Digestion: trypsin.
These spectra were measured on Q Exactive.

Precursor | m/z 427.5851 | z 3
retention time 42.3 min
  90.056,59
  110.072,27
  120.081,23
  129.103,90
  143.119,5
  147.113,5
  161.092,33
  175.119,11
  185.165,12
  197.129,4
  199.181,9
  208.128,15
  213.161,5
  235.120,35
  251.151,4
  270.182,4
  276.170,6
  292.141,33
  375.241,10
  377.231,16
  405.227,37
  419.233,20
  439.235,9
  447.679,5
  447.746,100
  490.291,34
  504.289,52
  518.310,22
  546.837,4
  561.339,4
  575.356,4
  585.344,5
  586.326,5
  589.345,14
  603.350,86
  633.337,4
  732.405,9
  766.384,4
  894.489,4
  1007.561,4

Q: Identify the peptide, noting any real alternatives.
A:
#1 KFVIDPHGLLAA [99%]

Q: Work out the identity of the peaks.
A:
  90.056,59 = y1
  110.072,27 = imm. H
  120.081,23 = imm. F
  129.103,90 = ?
  143.119,5 = ?
  147.113,5 = ?
  161.092,33 = y2
  175.119,11 = ?
  185.165,12 = int. VI-CO
  197.129,4 = ?
  199.181,9 = ?
  208.128,15 = ?
  213.161,5 = int. VI
  235.120,35 = int. PH
  251.151,4 = ?
  270.182,4 = ?
  276.170,6 = b2
  292.141,33 = int. PHG
  375.241,10 = b3
  377.231,16 = ?
  405.227,37 = int. PHGL
  419.233,20 = b7++
  439.235,9 = b8-NH3++
  447.679,5 = ?
  447.746,100 = b8++
  490.291,34 = ?
  504.289,52 = b9++
  518.310,22 = int. PHGLL
  546.837,4 = ?
  561.339,4 = ?
  575.356,4 = a5
  585.344,5 = b5-H2O
  586.326,5 = b5-NH3
  589.345,14 = int. PHGLLA
  603.350,86 = b5
  633.337,4 = ?
  732.405,9 = ?
  766.384,4 = ?
  894.489,4 = b8
  1007.561,4 = b9